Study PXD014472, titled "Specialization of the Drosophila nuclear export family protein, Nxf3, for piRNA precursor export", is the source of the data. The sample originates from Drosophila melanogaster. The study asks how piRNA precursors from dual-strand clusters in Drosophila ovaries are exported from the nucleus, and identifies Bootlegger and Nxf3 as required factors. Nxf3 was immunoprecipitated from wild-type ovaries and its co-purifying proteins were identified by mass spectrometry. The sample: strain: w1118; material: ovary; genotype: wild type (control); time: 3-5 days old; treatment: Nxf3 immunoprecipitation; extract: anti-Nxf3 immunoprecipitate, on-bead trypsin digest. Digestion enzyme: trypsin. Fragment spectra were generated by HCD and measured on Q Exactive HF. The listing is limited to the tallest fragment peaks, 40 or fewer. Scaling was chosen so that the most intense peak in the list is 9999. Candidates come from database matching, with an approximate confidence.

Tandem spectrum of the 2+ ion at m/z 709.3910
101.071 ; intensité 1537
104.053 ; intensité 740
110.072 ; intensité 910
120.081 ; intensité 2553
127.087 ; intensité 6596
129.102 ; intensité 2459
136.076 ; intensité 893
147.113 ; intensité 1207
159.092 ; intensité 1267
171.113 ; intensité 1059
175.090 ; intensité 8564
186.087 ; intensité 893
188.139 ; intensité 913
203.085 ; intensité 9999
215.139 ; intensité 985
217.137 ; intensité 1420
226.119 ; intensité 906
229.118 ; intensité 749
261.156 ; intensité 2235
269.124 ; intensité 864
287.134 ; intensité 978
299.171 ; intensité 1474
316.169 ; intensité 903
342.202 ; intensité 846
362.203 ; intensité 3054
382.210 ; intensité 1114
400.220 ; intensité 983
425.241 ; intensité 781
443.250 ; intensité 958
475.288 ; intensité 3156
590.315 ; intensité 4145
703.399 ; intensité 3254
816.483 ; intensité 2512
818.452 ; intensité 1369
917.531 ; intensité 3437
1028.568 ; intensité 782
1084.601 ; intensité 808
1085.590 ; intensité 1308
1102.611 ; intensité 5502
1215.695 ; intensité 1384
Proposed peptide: AMIGQTLIDLTNK
Probability: 99%
Other contenders: none in contention
Precursor error: +2.0 ppm | Bond coverage: 10 of 12 | Precursor neutral mass: 1416.767 Da | Peptide ends: one end was not made by the enzyme
Fragment matches:
- 101.071: Q immonium
- 104.053: M immonium
- 129.102: y1-H2O
- 147.113: y1
- 171.113: IG internal
- 175.090: a2
- 186.087: GQ internal
- 203.085: b2
- 215.139: TL internal
- 229.118: ID internal
- 261.156: y2
- 269.124: GQT-H2O internal
- 287.134: GQT internal
- 299.171: IGQ internal
- 316.169: b3
- 342.202: LID internal
- 362.203: y3
- 400.220: IGQT internal
- 443.250: TLID internal
- 475.288: y4
- 590.315: y5
- 703.399: y6
- 816.483: y7
- 917.531: y8
- 1028.568: y9-NH3
- 1084.601: y10-H2O
- 1085.590: y10-NH3
- 1102.611: y10
- 1215.695: y11